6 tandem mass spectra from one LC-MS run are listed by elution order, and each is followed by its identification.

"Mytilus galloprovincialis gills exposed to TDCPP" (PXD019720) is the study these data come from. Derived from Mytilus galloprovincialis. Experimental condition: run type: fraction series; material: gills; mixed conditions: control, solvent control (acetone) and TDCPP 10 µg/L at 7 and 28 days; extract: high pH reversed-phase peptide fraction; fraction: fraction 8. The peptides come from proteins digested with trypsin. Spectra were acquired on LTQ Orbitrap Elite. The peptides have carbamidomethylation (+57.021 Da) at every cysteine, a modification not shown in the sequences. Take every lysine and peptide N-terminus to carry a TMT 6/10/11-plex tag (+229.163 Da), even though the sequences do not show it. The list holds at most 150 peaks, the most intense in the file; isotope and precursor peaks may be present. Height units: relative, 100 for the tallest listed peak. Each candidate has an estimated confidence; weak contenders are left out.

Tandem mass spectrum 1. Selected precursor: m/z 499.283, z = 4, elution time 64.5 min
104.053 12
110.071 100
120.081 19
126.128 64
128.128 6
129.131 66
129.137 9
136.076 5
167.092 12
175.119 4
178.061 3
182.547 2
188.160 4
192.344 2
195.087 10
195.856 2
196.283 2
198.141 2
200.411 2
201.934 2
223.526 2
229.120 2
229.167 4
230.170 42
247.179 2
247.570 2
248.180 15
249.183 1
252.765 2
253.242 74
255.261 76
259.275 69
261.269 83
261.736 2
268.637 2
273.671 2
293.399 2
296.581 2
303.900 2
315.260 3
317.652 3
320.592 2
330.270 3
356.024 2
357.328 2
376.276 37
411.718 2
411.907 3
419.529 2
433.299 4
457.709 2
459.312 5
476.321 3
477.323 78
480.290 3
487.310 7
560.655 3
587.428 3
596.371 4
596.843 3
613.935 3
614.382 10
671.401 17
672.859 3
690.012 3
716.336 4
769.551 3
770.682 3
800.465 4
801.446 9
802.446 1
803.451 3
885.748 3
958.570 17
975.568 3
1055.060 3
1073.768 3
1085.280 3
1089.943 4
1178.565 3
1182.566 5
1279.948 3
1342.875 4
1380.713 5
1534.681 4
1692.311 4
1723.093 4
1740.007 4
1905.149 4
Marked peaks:
y1 +K 376.276
y2 +T 477.323
y3 +H 614.382
y4 +G 671.401
b1 +K 587.428
b5 958.570
b7 2+ +FS 596.843
y2-H2O 459.312
y3-H2O 596.371
imm M 104.053
imm H 110.071
imm F 120.081
cleaved tag 230.170
reporter ion 126.128
reporter ion 128.128
reporter ion 129.131
reporter ion 129.137
Rank 1: KAQGDFSMGHTK [99%]
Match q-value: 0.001; Protein's organism: Mytilus galloprovincialis

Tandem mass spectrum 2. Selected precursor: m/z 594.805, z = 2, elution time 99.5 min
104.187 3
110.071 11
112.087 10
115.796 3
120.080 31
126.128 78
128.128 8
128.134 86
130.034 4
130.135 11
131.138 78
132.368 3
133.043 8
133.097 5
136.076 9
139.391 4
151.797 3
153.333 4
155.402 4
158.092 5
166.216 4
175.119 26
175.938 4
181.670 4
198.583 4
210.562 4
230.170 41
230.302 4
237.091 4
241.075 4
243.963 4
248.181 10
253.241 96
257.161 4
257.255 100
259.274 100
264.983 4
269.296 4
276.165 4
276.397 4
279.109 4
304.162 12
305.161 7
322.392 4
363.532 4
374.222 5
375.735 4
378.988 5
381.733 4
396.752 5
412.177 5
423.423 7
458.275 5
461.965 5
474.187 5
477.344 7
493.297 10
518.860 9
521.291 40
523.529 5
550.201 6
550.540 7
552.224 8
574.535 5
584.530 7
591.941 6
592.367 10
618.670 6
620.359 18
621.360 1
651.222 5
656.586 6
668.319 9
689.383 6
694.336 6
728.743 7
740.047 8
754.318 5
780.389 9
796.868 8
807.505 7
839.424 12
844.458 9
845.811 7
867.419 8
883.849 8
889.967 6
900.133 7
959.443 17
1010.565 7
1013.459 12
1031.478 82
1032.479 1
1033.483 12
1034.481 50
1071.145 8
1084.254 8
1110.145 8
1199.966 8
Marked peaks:
y1 +R 175.119
y5 668.319
b2 +SG 374.222
b3 +F 521.291
b4 +V 620.359
b5 +C 780.389
b6 +S 867.419
y1-NH3 158.092
y2-NH3 305.161
y4-NH3 552.224
a3 493.297
a4 592.367
a6 839.424
imm R-NH3 112.087
imm F 120.080
imm C(cam) 133.043
cleaved tag 230.170
reporter ion 126.128
reporter ion 128.128
reporter ion 128.134
reporter ion 130.135
reporter ion 131.138
b4 isotope 621.360
Rank 1: SGFVCSFR [98%]
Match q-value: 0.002; Protein's organism: Mytilus galloprovincialis

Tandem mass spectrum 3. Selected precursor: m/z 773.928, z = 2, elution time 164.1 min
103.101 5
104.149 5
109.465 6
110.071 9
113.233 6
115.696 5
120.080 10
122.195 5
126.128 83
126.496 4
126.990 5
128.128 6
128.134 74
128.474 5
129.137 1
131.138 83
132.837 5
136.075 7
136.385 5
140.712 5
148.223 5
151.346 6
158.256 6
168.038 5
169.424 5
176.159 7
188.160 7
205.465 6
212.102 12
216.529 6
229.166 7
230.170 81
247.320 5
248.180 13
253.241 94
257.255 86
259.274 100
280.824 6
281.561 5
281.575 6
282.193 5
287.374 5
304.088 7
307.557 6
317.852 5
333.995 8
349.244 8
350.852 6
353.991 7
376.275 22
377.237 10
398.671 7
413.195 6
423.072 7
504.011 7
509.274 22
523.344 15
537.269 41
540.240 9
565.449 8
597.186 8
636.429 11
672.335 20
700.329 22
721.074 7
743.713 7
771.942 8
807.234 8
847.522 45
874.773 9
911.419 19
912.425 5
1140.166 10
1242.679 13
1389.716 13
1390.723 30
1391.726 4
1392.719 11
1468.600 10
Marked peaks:
y1 +K 376.275
y2 +F 523.344
y3 +I 636.429
y5 +PN 847.522
b1 +F 377.237
b2 +C 537.269
b3 +Y 700.329
b5 +PN 911.419
a1 349.244
a2 509.274
a3 672.335
imm F 120.080
imm Y 136.075
cleaved tag 230.170
reporter ion 126.128
reporter ion 128.128
reporter ion 128.134
reporter ion 129.137
reporter ion 131.138
b5 isotope 912.425
Rank 1: FCYPNIFK [99%]
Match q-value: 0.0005; Protein's organism: Mytilus galloprovincialis

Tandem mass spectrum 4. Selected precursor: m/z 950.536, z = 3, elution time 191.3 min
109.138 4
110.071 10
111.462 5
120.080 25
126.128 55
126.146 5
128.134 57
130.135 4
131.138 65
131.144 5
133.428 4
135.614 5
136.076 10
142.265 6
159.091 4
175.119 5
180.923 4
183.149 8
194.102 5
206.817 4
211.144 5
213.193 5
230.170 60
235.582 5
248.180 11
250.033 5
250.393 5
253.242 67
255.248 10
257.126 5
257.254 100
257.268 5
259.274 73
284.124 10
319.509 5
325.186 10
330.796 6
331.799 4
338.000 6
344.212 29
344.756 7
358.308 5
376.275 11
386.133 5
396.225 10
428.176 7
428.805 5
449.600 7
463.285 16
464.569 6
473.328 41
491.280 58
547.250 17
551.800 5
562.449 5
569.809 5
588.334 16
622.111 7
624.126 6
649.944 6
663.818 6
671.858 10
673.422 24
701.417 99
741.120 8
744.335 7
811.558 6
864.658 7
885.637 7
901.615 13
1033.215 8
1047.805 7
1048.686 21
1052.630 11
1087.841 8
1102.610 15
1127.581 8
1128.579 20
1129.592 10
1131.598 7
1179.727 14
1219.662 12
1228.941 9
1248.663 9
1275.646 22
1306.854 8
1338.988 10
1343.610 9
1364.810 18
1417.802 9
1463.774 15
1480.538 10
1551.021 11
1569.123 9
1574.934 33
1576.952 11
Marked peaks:
y1 +K 376.275
y2 +P 473.328
y4 +AK 901.615
y5 +F 1048.686
y6 +M 1179.727
y8 +NA 1364.810
y10 +PL 1574.934
b1 +N 344.212
b2 +F 491.280
b3 +P 588.334
b4 +I 701.417
b9 1128.579
b10 +F 1275.646
a2 463.285
a4 673.422
PGE internal 284.124
PLN internal 325.186
PLNA internal 396.225
PGESG internal 428.176
imm F 120.080
cleaved tag 230.170
reporter ion 126.128
reporter ion 128.134
reporter ion 130.135
reporter ion 131.138
reporter ion 131.144
Rank 1: NFPIPGESGFPLNAMFAKPK [99%]
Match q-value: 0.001; Protein's organism: Mytilus galloprovincialis

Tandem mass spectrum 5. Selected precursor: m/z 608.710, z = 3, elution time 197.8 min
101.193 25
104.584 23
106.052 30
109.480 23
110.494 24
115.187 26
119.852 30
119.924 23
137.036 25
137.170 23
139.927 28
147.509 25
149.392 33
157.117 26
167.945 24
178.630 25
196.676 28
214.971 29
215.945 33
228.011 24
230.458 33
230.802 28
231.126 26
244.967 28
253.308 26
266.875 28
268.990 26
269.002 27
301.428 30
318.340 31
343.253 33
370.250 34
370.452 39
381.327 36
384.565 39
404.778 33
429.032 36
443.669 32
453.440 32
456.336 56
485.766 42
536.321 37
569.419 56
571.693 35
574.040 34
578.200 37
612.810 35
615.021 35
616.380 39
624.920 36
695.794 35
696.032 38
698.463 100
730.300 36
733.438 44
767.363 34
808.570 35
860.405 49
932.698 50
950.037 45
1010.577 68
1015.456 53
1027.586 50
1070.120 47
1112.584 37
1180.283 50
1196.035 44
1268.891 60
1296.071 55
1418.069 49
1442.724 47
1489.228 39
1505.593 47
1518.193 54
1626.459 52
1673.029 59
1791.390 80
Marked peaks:
y5 616.380
y10 1027.586
b1 +I 343.253
b2 +I 456.336
b3 +L 569.419
b4 +E 698.463
Rank 1: IILEVGGSPLQVLTR [90%]
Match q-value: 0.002; Protein's organism: Mytilus galloprovincialis

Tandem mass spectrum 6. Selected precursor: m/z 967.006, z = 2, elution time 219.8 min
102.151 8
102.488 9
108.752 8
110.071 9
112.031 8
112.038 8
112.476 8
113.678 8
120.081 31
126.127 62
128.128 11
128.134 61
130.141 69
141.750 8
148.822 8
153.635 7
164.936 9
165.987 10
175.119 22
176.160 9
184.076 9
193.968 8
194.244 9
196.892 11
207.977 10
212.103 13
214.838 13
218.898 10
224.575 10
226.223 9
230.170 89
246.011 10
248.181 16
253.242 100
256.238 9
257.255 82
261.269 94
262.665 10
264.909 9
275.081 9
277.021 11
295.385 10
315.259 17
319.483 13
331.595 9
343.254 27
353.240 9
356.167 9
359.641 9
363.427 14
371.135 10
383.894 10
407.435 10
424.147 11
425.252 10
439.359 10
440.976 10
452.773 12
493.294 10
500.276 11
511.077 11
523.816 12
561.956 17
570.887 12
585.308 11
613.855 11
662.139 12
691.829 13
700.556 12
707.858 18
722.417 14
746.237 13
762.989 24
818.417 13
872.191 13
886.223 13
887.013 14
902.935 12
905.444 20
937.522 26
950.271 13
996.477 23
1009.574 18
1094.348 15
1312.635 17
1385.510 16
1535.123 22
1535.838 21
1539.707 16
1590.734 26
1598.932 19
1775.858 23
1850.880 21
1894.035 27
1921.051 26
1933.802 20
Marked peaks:
y1 +R 175.119
y8 937.522
y11 +TCN 1312.635
y13 +FM 1590.734
b1 +I 343.254
b4 +FMT 722.417
b6 +CN 996.477
a1 315.259
imm F 120.081
cleaved tag 230.170
reporter ion 126.127
reporter ion 128.128
reporter ion 128.134
reporter ion 130.141
Rank 1: IFMTCNLIGGFFQR [90%]
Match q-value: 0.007; Protein's organism: Mytilus galloprovincialis